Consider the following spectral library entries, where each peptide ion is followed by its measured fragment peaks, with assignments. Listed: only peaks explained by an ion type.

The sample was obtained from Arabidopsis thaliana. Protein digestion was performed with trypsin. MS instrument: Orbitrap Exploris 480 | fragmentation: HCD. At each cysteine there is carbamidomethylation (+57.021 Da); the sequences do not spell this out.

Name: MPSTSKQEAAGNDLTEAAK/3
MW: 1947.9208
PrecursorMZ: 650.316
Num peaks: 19
129.100 100 y1-H2O
130.085 18 y1-NH3
147.111 26 y1
201.103 15 a2
218.148 17 y2
289.184 18 y3
418.225 14 y4
519.271 30 y5
632.359 22 y6
747.383 22 y7
860.906 21 y17++
861.408 46 y8
900.428 13 y9-H2O
909.433 30 y18++
918.438 51 y9
989.475 36 y10
1060.516 20 y11
1189.559 12 y12
1317.620 12 y13
P(correct): 99%

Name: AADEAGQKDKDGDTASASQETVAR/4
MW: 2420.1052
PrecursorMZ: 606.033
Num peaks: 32
131.079 8 AS-CO internal
141.064 7 AS-H2O internal
143.079 29 b2
159.074 11 AS internal
173.089 7 TA internal
175.117 22 y1
216.095 18 SQ internal
229.127 10 y2-NH3
245.073 24 DE internal
246.152 32 y2
258.105 30 b3
316.109 15 ADE internal
343.181 19 y6-H2O++
345.220 24 y3
359.151 7 a4
387.141 18 b4
446.265 81 y4
458.184 10 b5
557.301 15 y5-H2O
575.306 100 y5
686.338 29 y6-NH3
703.361 33 y6
728.814 7 b15-NH3++
737.314 15 b15++
771.824 13 b16-H2O++
772.333 18 b16-H2O++ M+1
773.372 14 y7-NH3
780.828 10 b16++
790.396 34 y7
807.335 6 b17-H2O++
816.351 7 b17++
861.424 9 y8
P(correct): 99%